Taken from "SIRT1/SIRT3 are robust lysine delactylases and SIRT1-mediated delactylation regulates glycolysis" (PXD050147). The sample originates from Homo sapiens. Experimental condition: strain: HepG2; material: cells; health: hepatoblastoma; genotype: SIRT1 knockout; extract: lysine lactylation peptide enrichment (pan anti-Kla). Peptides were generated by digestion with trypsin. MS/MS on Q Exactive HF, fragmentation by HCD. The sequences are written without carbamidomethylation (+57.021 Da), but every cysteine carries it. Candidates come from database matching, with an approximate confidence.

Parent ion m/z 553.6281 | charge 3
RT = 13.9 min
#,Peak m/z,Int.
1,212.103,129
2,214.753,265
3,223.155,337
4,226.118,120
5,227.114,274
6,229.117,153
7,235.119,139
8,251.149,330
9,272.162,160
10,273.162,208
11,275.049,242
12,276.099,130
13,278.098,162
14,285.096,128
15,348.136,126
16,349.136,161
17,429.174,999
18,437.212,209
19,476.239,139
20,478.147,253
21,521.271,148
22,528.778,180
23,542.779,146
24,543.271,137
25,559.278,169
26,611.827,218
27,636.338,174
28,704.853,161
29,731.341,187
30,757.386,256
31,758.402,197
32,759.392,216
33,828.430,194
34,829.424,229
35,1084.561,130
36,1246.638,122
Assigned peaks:
476.24 y4
611.83 y11²⁺
704.85 y13²⁺
251.15 b2
437.21 b4
542.78 b10²⁺
223.16 a2
Suggested sequence: HLGEPHGK[+72.0211]GVVSQNK
Conf.: 35%
Measured neutral mass: 1657.862 Da